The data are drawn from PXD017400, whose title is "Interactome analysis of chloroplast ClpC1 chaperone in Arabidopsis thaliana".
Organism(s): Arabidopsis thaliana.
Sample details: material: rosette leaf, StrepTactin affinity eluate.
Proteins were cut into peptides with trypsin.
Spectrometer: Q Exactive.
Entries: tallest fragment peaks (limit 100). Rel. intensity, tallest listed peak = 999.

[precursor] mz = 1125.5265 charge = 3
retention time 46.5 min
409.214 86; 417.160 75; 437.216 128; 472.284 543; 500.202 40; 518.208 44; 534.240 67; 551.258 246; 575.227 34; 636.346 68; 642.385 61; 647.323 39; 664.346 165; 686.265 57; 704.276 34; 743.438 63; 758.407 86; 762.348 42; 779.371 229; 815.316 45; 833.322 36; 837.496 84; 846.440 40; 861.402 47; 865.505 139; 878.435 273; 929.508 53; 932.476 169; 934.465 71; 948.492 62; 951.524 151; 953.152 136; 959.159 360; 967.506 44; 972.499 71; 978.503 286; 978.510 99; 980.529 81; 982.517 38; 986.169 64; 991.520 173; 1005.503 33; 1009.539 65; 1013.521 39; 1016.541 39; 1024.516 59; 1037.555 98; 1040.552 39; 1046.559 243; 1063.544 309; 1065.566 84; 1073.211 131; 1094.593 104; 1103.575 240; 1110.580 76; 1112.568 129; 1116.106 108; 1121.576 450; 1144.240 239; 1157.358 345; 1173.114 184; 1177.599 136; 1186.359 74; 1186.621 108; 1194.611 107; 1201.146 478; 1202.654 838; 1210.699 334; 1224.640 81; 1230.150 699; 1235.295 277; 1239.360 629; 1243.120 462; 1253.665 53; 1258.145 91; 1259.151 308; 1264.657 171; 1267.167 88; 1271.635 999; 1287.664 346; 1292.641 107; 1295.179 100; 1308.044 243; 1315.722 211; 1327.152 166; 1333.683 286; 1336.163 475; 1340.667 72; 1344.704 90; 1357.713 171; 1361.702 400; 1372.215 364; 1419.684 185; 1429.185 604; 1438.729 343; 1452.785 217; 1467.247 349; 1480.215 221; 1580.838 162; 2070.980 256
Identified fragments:
y4: 472.284
y6: 642.385
y7: 743.438
y8: 929.508
y9: 1016.541
y10: 1103.575
y11: 1202.654
y12: 1315.722
y13: 1452.785
y14: 1580.838
y17 2+: 948.492
y19 2+: 1063.544
y21 2+: 1194.611
y22 2+: 1243.120
y23 2+: 1271.635
y24 2+: 1336.163
y26 2+: 1429.185
b4: 417.160
b5: 518.208
b6: 575.227
b7: 704.276
b8: 833.322
y24-H2O 2+: 1327.152
b5-H2O: 500.202
b7-H2O: 686.265
b8-H2O: 815.316
b24-NH3 2+: 1308.044
Possible sequences:
- AESETGEEGPM(+31.99)VTESDIQHIVSSWTGIPVEK	strong
Mods: dioxidation on M11 | Calculated mass: 3373.5508 Da | Intensity explained: 33% | Cleavages seen: 19 of 30 | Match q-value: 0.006 | Protein: Chaperone protein ClpC1, chloroplastic (CLPC1, Q9FI56) | Protein positions: 560-590